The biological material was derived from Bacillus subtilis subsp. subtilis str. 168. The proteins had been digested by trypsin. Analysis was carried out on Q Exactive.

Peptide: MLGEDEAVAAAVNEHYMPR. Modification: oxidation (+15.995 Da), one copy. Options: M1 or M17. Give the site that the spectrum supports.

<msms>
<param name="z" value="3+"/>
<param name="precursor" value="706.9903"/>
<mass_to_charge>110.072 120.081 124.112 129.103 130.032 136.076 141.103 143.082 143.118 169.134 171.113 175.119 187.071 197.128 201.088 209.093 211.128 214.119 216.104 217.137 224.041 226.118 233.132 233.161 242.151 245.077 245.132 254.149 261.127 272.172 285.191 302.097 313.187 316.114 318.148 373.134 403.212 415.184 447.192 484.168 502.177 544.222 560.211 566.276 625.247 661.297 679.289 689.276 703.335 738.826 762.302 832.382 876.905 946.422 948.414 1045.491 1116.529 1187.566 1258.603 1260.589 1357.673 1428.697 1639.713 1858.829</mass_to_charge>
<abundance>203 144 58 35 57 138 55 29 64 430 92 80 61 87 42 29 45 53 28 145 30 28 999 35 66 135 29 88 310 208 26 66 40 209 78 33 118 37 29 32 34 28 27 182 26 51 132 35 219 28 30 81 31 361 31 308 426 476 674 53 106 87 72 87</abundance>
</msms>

There is a fit between y(9) at 1116.529, y(10) at 1187.566 and y(11) at 1258.603 and M1, and none between y(9) at 1116.529, y(10) at 1187.566 and y(11) at 1258.603 and M17. With the modification at M1, the peptide reads M(+15.99)LGEDEAVAAAVNEHYMPR.

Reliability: very high
Annotation: imm(H) (110.072) | imm(Y) (136.076) | int AA (143.082) | int LG-CO (143.118) | int LG (171.113) | y(1) (175.119) | int GE (187.071) | b(2)-CH4SO (197.128) | int EA (201.088) | int VN (214.119) | a(2) (233.132) | int AVA (242.151) | int ED (245.077) | b(3)-CH4SO (254.149) | b(2) (261.127) | y(2) (272.172) | int GED (302.097) | int AVAA (313.187) | int DEA (316.114) | b(3) (318.148) | y(3) (403.212) | int LGED (415.184) | b(4) (447.192) | y(4) (566.276) | y(5) (703.335) | b(7) (762.302) | y(6) (832.382) | y(7) (946.422) | y(8) (1045.491) | y(9) (1116.529) | y(10) (1187.566) | y(11) (1258.603) | y(12) (1357.673) | y(13) (1428.697) | y(17) (1858.829)